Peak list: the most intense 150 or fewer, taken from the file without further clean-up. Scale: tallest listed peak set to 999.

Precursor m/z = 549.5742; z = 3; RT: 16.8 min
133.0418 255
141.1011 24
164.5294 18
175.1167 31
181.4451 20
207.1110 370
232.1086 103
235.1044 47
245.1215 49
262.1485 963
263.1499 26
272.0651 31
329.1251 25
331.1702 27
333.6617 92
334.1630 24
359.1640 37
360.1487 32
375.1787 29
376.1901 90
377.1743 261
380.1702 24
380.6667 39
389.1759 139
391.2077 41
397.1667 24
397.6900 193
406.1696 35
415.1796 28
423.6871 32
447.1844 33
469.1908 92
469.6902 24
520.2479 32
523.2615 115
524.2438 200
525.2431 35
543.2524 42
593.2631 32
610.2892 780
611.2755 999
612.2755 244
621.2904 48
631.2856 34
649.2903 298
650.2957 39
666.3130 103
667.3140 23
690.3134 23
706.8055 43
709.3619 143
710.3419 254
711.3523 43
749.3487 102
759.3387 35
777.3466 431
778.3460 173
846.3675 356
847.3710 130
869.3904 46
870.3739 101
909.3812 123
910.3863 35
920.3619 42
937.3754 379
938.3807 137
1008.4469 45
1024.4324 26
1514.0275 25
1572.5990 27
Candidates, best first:
- SFREEQC[Carbamidomethyl]VSFN[Deamidated]SR (confidence 99%)
Mods: carbamidomethylation on C7 and deamidation on N11; Formula: C68H103N21O25S; Calculated mass: 1645.7155 Da; Matched intensity: 69%; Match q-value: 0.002; Taxon: Mus musculus; Order taken from the database: S1-F2
Explained peaks: y(5) 611.2755 | y(2) 262.1485 | b(6) 777.3466 | b(7) 937.3754 | a(2) 207.1110 | b(5) 649.2903 | y(3) 377.1743 | C(cam) immonium 133.0418 | y(6) 710.3419 | y(5) isotope 612.2755 | y(4) 524.2438 | b(6) isotope 778.3460 | b(6) 2+ 389.1759 | b(7) isotope 938.3807 | a(7) 909.3812 | a(6) 749.3487 | y(7) 870.3739 | b(7) 2+ 469.1908 | y(2)-NH3 245.1215 | a(5) 621.2904 | b(2) 235.1044 | y(11) 2+ 706.8055 | b(7)-NH3 920.3619 | b(3) 391.2077 | b(5) isotope 650.2957 | b(6)-NH3 2+ 380.6667 | y(3)-H2O 359.1640 | b(6)-H2O 759.3387 | a(7) isotope 910.3863 | y(4) isotope 525.2431 | b(5)-H2O 631.2856 | b(4) 520.2479 | y(5)-H2O 593.2631 | y(3)-NH3 360.1487 | y(1) 175.1167 | y(2) isotope 263.1499 | b(6)-H2O 2+ 380.1702 | b(7) 2+ isotope 469.6902

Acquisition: Organism(s): Mus musculus. Sample conditions: strain: HEK293T (expression host); material: purified recombinant ADAMTSL2-Myc-6xHis protein. Digestion was done with trypsin. Acquired on Q Exactive with HCD.